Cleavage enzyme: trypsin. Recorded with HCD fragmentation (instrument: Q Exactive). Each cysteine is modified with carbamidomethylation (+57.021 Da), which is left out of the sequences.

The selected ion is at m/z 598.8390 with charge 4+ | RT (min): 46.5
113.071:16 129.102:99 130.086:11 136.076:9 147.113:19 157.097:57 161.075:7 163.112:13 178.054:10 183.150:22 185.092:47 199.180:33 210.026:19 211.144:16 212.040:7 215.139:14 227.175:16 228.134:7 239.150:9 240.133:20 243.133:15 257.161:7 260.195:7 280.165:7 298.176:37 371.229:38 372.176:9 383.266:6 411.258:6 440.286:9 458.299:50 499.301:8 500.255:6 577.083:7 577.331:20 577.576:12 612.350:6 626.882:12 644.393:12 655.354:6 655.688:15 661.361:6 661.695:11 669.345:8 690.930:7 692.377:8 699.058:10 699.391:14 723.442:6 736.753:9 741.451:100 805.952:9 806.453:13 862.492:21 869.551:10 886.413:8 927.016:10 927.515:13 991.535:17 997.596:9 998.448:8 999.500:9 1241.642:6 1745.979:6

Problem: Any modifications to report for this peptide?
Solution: No.

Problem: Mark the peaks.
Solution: 147.113 is y1, 260.195 is y2, 458.299 is y4, 644.393 is y6, 741.451 is y7, 371.229 is y7^2+, 869.551 is y8, 997.596 is y9, 499.301 is y9^2+, 626.882 is y12^2+, 690.930 is y13^2+, 805.952 is y15^2+, 862.492 is y16^2+, 927.016 is y17^2+, 991.535 is y18^2+, 661.361 is y18^3+, 699.058 is y19^3+, 736.753 is y20^3+, 577.083 is y21^4+, 185.092 is b2, 298.176 is b3, 411.258 is b4, 669.345 is b6, 129.102 is y1-H2O, 130.086 is y1-NH3, 440.286 is y4-H2O, 723.442 is y7-H2O, 280.165 is b3-H2O, 157.097 is a2, 383.266 is a4, 183.150 is internal-PL-CO, 199.180 is internal-LI-CO, 211.144 is internal-PL, 215.139 is internal-TL, 227.175 is internal-LI, 228.134 is internal-VQ, 243.133 is internal-IE, 257.161 is internal-QK, 372.176 is internal-IEE, 577.331 is y21^4+ isotope, 661.695 is y18^3+ isotope, 699.391 is y19^3+ isotope, 806.453 is y15^2+ isotope, 927.515 is y17^2+ isotope

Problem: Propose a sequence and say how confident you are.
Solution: SPLIEELDDKGVVQKPSVPTLK
Confidence: 0.99
Other contenders: none found